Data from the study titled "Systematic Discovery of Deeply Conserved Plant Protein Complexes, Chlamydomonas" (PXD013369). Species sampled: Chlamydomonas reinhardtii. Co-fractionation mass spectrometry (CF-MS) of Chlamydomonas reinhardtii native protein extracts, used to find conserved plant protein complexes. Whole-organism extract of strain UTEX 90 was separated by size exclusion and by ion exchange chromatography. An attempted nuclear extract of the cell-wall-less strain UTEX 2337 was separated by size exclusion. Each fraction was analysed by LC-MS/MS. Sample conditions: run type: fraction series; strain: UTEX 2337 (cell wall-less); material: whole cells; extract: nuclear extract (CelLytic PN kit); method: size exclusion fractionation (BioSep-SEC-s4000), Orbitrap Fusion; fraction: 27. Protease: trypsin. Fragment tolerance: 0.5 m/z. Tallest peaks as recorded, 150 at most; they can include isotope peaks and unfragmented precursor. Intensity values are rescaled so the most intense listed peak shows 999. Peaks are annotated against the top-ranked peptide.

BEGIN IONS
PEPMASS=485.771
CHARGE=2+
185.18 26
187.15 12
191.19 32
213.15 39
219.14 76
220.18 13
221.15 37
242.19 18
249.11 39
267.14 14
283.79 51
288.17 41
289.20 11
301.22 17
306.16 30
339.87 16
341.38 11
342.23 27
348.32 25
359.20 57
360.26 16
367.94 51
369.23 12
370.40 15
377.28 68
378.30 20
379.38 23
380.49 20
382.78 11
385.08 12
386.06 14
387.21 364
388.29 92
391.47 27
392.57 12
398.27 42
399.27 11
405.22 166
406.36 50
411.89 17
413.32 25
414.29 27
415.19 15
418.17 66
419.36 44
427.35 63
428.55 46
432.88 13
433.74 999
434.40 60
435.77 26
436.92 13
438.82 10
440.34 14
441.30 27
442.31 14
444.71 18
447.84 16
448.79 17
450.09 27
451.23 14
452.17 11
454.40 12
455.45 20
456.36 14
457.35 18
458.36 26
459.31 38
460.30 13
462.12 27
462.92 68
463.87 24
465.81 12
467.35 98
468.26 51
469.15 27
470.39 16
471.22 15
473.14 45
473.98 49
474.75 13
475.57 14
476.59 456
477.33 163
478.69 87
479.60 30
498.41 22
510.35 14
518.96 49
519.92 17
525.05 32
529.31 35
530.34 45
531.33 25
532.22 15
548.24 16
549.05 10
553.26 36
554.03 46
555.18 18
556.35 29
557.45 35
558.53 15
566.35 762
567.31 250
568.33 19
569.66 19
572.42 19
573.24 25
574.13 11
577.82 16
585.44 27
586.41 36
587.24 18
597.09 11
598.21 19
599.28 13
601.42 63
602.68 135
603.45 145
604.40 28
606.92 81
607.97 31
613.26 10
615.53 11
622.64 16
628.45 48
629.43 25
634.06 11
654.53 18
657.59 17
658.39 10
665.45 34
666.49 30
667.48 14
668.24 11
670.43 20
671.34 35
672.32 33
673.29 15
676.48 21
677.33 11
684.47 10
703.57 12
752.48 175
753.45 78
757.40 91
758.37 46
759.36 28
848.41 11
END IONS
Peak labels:
  398.27 y4
  566.35 y6 +PA
  665.45 y7 +V
  752.48 y8 +S
  219.14 b2 +FA
  306.16 b3 +S
  405.22 b4 +V
  573.24 b6 +PA
  288.17 b3-H2O
  387.21 b4-H2O
  191.19 a2
  476.59 parent-H2O++
  388.29 b4-H2O isotope
  399.27 y4 isotope
  406.36 b4 isotope
  567.31 y6 isotope
  574.13 b6 isotope
  753.45 y8 isotope
Candidates, best first:
* FASVPAPPGK, 99%
Elemental formula: C46H71N11O12
Calculated monoisotopic mass: 969.5284 Da
Cleavages seen: 4 of 9
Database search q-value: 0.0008
Protein match: BHLH domain-containing protein (CHLRE_04g216200v5, A0A2K3DTM7)
Position in protein: 192-201
Taxon: Chlamydomonas reinhardtii
Observed mass: 969.527 Da
Stretches of unproven order: F1-A2, P5-A6, P7-K10